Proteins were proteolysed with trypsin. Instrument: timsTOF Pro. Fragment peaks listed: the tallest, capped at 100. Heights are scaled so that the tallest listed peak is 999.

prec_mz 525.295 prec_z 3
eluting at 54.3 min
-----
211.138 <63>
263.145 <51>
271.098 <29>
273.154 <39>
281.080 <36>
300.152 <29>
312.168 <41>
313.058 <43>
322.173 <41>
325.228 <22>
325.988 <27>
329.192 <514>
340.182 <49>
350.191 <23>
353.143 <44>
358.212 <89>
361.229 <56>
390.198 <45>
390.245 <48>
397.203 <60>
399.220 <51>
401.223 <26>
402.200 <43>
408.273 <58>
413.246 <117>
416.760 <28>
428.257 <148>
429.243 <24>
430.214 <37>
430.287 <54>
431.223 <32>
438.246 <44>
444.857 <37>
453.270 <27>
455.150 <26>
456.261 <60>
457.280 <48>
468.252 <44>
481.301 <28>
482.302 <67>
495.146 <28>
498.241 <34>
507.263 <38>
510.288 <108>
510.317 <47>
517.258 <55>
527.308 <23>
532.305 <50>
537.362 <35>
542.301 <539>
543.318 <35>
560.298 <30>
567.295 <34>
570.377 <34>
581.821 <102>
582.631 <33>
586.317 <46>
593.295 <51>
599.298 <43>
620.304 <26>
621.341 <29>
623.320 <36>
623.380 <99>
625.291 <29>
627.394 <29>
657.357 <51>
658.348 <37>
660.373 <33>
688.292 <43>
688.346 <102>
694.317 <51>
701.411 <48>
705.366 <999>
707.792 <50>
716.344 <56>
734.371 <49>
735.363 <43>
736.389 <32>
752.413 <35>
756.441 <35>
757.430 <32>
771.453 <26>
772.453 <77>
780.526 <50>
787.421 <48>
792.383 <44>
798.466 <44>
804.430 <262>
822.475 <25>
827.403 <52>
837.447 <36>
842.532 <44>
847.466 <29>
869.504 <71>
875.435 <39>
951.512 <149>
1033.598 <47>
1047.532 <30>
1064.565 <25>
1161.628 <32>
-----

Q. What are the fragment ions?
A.
m/z 263.15: y5-NH3++
m/z 300.15: b3
m/z 312.17: y3-NH3
m/z 322.17: internal ELP-H2O
m/z 329.19: y3
m/z 340.18: internal ELP
m/z 358.21: internal PIF
m/z 413.25: b4
m/z 428.26: y4
m/z 453.27: internal ELPI
m/z 457.28: internal PIFV
m/z 510.29: b5
m/z 542.30: y5
m/z 623.38: b6
m/z 688.35: y6-NH3
m/z 705.37: y6
m/z 787.42: y7-NH3
m/z 804.43: y7
m/z 869.50: b8
m/z 951.51: y8
m/z 1064.57: y9
m/z 1161.63: y10

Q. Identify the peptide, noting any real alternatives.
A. AVELPIFVYNVPGR, high

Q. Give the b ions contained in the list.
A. b3, b4, b5, b6 and b8.

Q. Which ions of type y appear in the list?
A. y3, y4, y5, y6, y7, y8, y9 and y10.

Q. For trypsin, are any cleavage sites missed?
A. Missed sites: 0.